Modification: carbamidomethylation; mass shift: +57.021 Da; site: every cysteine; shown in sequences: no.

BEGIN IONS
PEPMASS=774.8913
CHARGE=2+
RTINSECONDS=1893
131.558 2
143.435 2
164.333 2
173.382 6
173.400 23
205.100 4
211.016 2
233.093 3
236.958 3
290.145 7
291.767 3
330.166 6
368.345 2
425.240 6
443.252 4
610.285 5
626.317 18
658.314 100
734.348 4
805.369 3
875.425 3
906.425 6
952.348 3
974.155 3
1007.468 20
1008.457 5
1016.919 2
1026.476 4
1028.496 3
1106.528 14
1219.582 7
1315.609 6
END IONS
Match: DITIVTTAESDAQGK
Probability correct: 90%
Competing matches: n/a
Mods: none
Elemental formula: C64H109N17O27
Matched intensity: 21%
Organism: Ferrimicrobium acidiphilum
Measured neutral mass: 1547.768 Da
Cleavage: one end was not made by the enzyme
Peaks accounted for:
- b3, 330.166
- b4-18, 425.240
- b4, 443.252
- y8, 805.369
- y9, 906.425
- y10, 1007.468
- y11, 1106.528

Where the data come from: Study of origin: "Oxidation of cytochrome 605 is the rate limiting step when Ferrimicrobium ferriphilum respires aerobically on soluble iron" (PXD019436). Taxon: Ferrimicrobium acidiphilum DSM 19497. Digestion was done with trypsin. Fragmentation: HCD; instrument: Orbitrap Fusion.